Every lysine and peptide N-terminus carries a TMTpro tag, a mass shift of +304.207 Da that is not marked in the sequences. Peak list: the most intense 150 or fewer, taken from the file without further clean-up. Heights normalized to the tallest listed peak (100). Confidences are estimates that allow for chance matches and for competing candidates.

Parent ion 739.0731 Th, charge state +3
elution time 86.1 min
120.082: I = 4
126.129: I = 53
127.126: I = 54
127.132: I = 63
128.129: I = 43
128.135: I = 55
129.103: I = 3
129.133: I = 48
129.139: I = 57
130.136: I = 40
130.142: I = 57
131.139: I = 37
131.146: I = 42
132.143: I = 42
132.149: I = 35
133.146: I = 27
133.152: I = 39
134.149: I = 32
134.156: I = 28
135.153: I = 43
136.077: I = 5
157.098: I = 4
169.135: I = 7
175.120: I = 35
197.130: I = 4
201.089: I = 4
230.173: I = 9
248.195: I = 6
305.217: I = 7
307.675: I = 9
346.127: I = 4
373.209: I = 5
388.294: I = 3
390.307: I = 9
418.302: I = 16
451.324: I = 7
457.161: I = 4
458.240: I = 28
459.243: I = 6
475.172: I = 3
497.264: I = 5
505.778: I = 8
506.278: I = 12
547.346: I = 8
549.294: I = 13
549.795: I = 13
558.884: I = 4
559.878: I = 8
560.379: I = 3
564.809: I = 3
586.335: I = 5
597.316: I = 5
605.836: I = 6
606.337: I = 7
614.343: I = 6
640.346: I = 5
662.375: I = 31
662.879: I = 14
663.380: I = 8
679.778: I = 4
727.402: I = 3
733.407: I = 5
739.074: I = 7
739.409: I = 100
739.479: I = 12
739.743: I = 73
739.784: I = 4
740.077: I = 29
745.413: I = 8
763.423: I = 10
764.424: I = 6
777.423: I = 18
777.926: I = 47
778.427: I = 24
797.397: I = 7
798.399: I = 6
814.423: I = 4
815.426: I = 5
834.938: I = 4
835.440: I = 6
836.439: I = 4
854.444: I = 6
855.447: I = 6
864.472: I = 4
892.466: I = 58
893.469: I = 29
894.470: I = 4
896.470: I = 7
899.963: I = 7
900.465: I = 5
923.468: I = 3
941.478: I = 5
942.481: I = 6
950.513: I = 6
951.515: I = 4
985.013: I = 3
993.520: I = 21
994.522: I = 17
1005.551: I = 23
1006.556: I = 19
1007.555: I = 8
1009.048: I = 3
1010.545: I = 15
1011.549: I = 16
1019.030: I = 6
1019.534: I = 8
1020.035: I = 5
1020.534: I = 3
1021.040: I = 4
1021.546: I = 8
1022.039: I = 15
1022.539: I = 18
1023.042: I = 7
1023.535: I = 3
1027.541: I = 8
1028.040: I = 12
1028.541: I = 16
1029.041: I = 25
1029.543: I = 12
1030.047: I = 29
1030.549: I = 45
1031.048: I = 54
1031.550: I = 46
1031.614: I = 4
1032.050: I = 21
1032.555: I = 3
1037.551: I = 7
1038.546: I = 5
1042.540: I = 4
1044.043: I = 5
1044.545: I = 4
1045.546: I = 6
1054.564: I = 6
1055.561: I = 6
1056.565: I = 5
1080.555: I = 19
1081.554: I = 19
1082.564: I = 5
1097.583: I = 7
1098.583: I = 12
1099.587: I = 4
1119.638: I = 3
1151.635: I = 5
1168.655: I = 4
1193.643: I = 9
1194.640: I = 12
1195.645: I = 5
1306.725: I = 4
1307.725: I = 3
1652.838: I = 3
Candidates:
* IEDTEIISPVAERPGER | high, 99%
Theoretical neutral mass: 2214.1817 Da | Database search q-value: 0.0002 | Stretches of unproven order: P9-V10, A11-E12, P14-E16
Peak labels:
- 127.132: reporter ion
- 892.466: b5
- 130.142: reporter ion
- 129.139: reporter ion
- 128.135: reporter ion
- 127.126: reporter ion
- 126.129: reporter ion
- 129.133: reporter ion
- 128.129: reporter ion
- 135.153: reporter ion
- 132.143: reporter ion
- 131.146: reporter ion
- 130.136: reporter ion
- 133.152: reporter ion
- 131.139: reporter ion
- 175.120: y1
- 132.149: reporter ion
- 134.149: reporter ion
- 662.375: b3
- 893.469: b5 13C
- 134.156: reporter ion
- 458.240: y4
- 133.146: reporter ion
- 1005.551: b6
- 993.520: y9-NH3
- 1081.554: y10-NH3 13C
- 1080.555: y10-NH3
- 1006.556: b6 13C
- 777.423: y14++
- 994.522: y9-NH3 13C
- 418.302: b1
- 1011.549: y9 13C
- 1010.545: y9
- 549.795: y10++ 13C
- 549.294: y10++
- 1194.640: y11-NH3 13C
- 763.423: b4
- 1193.643: y11-NH3
- 307.675: y5++
- 390.307: a1
- 663.380: b3 13C
- 547.346: b2
- 1007.555: b6 13C2
- 745.413: b4-H2O
- 505.778: y9++
- 169.135: PV-CO internal
- 797.397: y7-NH3
- 739.074: p+++
- 896.470: y8-NH3
- 1097.583: y10
- 606.337: y11++ 13C
- 305.217: cleaved tag
- 614.343: y5
- 605.836: y11++
- 459.243: y4 13C
- 835.440: y15++ 13C
- 764.424: b4 13C
- 798.399: y7-NH3 13C
- 1195.645: y11-NH3 13C2
- 497.264: y9-NH3++
- 597.316: y5-NH3
- 1082.564: y10-NH3 13C2
- 197.130: PV internal
- 346.127: EDT internal
- 834.938: y15++
- 864.472: a5
- 894.470: b5 13C2
- 814.423: y7
- 1306.725: y12-NH3
- 201.089: AE internal
- 475.172: EDTE internal
- 1307.725: y12-NH3 13C

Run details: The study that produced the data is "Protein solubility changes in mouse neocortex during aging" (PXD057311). Species: Mus musculus. The sample: run type: fraction series; material: neocortex; fraction: basic pH fraction 42. Enzymatic digestion was performed using trypsin. Fragmentation was carried out by HCD, with Orbitrap Exploris 480 as the instrument.